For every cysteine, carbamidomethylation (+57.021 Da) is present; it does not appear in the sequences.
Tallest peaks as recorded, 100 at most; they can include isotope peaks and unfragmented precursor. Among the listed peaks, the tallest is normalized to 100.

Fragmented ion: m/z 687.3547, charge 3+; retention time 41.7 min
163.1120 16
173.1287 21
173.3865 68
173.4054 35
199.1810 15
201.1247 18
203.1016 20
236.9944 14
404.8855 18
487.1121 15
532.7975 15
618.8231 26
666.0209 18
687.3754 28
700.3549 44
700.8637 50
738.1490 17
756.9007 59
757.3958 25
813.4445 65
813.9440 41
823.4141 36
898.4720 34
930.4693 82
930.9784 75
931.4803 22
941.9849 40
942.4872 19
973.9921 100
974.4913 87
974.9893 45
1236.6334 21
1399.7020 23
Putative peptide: ISSM[+15.9949]LLYGDLKDWYLAR (confidence 99%)
Molecular formula: C95H146N22O27S | Precursor mass error: -1.3 ppm | Cleavages seen: 8 of 16 | From protein: phosphoribosylaminoimidazolesuccinocarboxamide synthase (purC1, A0A0D8FWD6) | Residues: 176-192 | Taxon: Ferrimicrobium acidiphilum | Order not fixed by the main ion series: S3-M4, G8-D9, L10-K11, D12-R17
Marked peaks:
173.1287	a2
201.1247	b2
532.7975	y8²⁺
618.8231	y10²⁺
666.0209	p-CH4SO³⁺
700.3549	y11²⁺
756.9007	y12²⁺
757.3958	y12²⁺ iso1
813.4445	y13²⁺
813.9440	y13²⁺ iso1
823.4141	y6
898.4720	y15-CH4SO²⁺
930.4693	y15²⁺
930.9784	y15²⁺ iso1
931.4803	y15²⁺ iso2
941.9849	y16-CH4SO²⁺
942.4872	y16-CH4SO²⁺ iso1
973.9921	y16²⁺
974.4913	y16²⁺ iso1
974.9893	y16²⁺ iso2
1236.6334	y10
1399.7020	y11

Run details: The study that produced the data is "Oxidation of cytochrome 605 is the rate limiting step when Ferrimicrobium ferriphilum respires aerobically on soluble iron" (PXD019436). organism=Ferrimicrobium acidiphilum DSM 19497. Experimental condition: run type: fraction series; strain: DSM 19497; material: cells; fraction: basic reverse phase fraction 04. The peptides result from digestion with trypsin. Instrument: Orbitrap Fusion (fragmentation by HCD).